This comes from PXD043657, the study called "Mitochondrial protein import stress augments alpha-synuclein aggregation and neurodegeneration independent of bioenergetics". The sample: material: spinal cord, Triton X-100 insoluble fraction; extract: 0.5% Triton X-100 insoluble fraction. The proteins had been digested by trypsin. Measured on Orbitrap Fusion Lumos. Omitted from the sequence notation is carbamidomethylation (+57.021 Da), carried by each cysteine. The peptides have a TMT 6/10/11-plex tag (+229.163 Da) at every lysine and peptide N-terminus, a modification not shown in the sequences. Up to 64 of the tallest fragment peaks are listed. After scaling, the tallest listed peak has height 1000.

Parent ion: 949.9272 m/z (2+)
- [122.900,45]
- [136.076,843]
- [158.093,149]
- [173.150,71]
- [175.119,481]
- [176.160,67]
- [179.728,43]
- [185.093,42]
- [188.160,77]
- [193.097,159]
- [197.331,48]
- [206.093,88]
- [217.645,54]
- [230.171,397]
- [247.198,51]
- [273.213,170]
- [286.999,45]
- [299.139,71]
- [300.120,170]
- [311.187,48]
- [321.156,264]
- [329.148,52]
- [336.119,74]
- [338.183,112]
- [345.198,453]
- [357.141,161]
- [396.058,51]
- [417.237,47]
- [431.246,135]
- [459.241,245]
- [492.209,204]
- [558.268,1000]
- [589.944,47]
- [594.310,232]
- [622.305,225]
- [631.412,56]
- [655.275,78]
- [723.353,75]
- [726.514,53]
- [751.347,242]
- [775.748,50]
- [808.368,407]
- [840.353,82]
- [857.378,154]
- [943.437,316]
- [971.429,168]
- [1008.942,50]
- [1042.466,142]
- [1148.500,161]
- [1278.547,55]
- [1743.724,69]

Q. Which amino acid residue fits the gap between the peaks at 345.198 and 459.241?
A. It works out to 114.043, which fits asparagine (N) (residue mass 114.043).

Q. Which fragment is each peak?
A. y1 +R 175.119, y2 +Y 338.183, y4 +GY 558.268, y7 +PSD 857.378, y10 +GYA 1148.500, b1 +D 345.198, b2 +N 459.241, b3 +Y 622.305, b4 +E 751.347, b5 +G 808.368, b6 +Y 971.429, b7 +A 1042.466, y1-NH3 158.093, y2-NH3 321.156, y7-NH3 840.353, a2 431.246, a3 594.310, a4 723.353, a6 943.437, int. PS 185.093, int. PSD 300.120, int. DGY 336.119, int. PSDG 357.141, imm. Y 136.076, cleaved tag 230.171

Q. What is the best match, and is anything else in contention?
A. DNYEGYAPSDGYYR
Confidence in the match: secure, 99%

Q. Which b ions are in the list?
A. b1, b2, b3, b4, b5, b6 and b7.

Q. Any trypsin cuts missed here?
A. No missed cleavages.

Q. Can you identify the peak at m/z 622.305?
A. m/z 622.305 is identified as b3, representing the first 3 residues (DNY), charge 1+.